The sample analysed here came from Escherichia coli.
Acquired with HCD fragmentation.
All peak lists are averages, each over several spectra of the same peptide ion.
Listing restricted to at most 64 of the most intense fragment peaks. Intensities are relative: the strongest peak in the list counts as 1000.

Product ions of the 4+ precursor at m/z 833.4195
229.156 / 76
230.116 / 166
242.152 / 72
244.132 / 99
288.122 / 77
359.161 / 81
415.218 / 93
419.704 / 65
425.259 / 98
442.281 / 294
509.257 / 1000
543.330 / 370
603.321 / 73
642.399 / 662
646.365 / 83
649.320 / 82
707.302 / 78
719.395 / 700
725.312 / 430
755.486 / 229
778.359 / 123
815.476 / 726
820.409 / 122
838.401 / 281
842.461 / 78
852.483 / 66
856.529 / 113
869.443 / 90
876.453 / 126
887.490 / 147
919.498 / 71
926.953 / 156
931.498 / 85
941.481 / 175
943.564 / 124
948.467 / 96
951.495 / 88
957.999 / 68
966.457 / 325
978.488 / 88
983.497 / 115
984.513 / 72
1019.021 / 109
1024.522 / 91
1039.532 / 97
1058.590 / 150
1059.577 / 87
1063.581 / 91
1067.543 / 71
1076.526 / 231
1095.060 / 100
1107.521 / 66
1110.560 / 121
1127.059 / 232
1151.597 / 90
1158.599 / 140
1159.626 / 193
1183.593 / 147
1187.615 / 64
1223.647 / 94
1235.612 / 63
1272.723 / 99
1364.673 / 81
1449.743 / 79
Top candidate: SPYSKAEIFSLFAENNMELTDSTIVTPGLR
Match probability: 90%
Runners-up: nothing close
PTMs: none
Calculated mass: 3329.6490 Da
Bond coverage: 12 of 29
Source protein: Ferrienterobactin receptor (fepA, P05825)
Location: 424-453
Species: Escherichia coli
Stretches of unproven order: S1-I8, F9-S10, F12-E18, P27-R30
Assigned peaks:
- y4-NH3, 425.259
- y4, 442.281
- y5, 543.330
- b11-H2O 2+, 603.321
- y6, 642.399
- y7, 755.486
- y8, 856.529
- b8, 876.453
- y9, 943.564
- y10, 1058.590
- y10 iso1, 1059.577
- b10, 1110.560
- y11, 1159.626
- b11, 1223.647
- y12, 1272.723